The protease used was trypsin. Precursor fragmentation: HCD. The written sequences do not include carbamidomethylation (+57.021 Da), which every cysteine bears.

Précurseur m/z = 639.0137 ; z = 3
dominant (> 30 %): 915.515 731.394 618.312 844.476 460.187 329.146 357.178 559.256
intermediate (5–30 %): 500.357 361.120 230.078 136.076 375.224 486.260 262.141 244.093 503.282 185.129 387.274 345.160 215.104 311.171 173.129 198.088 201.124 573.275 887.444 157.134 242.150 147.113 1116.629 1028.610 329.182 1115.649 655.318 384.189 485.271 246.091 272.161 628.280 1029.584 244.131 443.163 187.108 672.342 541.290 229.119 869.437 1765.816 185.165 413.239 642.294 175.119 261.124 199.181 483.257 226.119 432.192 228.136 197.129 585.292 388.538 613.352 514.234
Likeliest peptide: VDNMVIQSIALLDQLDK (confident, 99%)
Mods: none | Molecular formula: C83H143N21O28S | Calculated mass: 1914.0132 Da | Matched intensity: 77% | Bond coverage: 15 of 16 | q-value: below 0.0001 | Precursor neutral mass: 1914.019 Da
Interpreted peaks: [(147.11, "y1"), (157.13, "internal IA-CO"), (173.13, "internal SI-CO"), (185.13, "internal IA"), (187.11, "a2"), (201.12, "internal SI"), (215.10, "b2"), (229.12, "internal LD"), (230.08, "internal DN"), (242.15, "internal IQ"), (244.09, "internal DQ"), (244.13, "y2-H2O"), (246.09, "internal NM"), (262.14, "y2"), (272.16, "internal SIA"), (311.17, "internal IQS-H2O"), (329.15, "b3"), (329.18, "internal IQS"), (345.16, "internal NMV"), (357.18, "internal LDQ"), (361.12, "internal DNM"), (375.22, "y3"), (413.24, "internal ALLD"), (432.19, "a4"), (443.16, "b4-NH3"), (460.19, "b4"), (485.27, "y4-H2O"), (486.26, "y4-NH3"), (503.28, "y4"), (559.26, "b5"), (613.35, "y11-H2O²⁺"), (618.31, "y5"), (655.32, "b6-NH3"), (672.34, "b6"), (731.39, "y6"), (844.48, "y7"), (887.44, "b8"), (915.52, "y8"), (1028.61, "y9"), (1115.65, "y10")]